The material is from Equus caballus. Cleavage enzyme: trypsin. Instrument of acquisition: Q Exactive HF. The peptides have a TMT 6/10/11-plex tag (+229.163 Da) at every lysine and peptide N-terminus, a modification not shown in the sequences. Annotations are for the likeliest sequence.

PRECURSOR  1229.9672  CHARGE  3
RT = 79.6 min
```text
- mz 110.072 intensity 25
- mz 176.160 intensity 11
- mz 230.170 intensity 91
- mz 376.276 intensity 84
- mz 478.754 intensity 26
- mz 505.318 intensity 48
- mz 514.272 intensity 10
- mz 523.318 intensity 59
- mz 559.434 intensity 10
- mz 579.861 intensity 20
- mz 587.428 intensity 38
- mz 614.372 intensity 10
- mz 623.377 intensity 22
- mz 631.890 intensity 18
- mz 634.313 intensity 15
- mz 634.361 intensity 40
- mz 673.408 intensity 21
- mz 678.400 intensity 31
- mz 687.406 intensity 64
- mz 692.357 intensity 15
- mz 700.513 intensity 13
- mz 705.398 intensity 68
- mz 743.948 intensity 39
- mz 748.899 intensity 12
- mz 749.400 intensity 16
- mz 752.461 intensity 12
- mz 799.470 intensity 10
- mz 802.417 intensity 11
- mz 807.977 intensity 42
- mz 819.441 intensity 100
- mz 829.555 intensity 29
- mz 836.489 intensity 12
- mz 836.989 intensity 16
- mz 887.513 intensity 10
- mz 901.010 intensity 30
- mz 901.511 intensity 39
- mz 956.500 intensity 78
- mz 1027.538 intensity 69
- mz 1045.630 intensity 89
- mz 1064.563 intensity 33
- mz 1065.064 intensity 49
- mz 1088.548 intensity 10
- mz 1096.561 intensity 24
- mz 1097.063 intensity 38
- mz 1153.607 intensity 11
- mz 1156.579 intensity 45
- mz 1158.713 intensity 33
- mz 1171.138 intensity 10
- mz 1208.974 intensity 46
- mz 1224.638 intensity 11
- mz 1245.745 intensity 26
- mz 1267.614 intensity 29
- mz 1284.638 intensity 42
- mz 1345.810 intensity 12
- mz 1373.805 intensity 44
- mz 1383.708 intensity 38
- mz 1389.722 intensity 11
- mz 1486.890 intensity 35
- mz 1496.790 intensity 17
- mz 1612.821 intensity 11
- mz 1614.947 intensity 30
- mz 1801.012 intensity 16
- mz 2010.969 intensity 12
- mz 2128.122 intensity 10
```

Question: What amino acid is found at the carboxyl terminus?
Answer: That is lysine (K).

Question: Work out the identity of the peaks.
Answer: 376.276 y1, 505.318 y2, 634.361 y3, 705.398 y4, 819.441 y5, 956.500 y6, 478.754 y6^2+, 1027.538 y7, 514.272 y7^2+, 1156.579 y8, 1284.638 y9, 1383.708 y10, 692.357 y10^2+, 1496.790 y11, 748.899 y11^2+, 587.428 b1, 700.513 b2, 829.555 b3, 1045.630 b5, 523.318 b5^2+, 1158.713 b6, 579.861 b6^2+, 1245.745 b7, 623.377 b7^2+, 1373.805 b8, 687.406 b8^2+, 1486.890 b9, 743.948 b9^2+, 1614.947 b10, 807.977 b10^2+, 836.489 b11^2+, 1801.012 b12, 901.010 b12^2+, 1096.561 b15^2+, 802.417 y5-17, 1267.614 y9-17, 634.313 y9-17^2+, 614.372 b7-18^2+, 678.400 b8-18^2+, 799.470 b10-17^2+, 2128.122 b15-64, 559.434 a1, 1345.810 a8, 110.072 imm H, 230.170 cleaved tag, 749.400 y11^2+ iso1, 836.989 b11^2+ iso1, 901.511 b12^2+ iso1, 1097.063 b15^2+ iso1

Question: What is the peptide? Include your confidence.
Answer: KLETDISQLQGEM[Oxidation]EDIVQEAHNAEEK
Chance of being right: 99%

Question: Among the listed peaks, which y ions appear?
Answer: y1, y2, y3, y4, y5, y6, y7, y8, y9, y10 and y11.

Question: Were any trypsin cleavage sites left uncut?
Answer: 1 found, after K1.

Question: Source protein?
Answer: Myosin-1 (MYH1, Q8MJV0), residues 1732 to 1757.

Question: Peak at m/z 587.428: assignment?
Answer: Identity of m/z 587.428: b1 - the first residue (K), charge 1+.